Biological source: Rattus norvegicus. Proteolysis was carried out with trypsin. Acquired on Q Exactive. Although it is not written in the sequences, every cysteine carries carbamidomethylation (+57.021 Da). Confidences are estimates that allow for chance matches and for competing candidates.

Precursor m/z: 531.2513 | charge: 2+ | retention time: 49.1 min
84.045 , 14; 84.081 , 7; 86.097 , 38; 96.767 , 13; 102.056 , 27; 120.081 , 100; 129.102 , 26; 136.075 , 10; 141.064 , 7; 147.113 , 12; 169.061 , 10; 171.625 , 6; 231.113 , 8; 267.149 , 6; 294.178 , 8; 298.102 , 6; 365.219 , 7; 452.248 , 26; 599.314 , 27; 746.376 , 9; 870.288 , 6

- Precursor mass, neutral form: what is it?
  Taking the proton mass 1.00728 off the m/z and then multiplying by 2 gives 1060.488 Da.

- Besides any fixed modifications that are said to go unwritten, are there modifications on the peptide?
  No modifications to list.

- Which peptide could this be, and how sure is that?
  EGEFFSAFK - very strong, 99%

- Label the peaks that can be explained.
  immonium F 120.081
y5 599.314
a1 102.056
y1-H2O 129.102
y4 452.248
immonium E-H2O 84.045
y1 147.113
b2-H2O 169.061
y6 746.376
y2 294.178
immonium K-NH3 84.081
y3 365.219
b3-H2O 298.102

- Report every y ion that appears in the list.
  y1, y2, y3, y4, y5 and y6.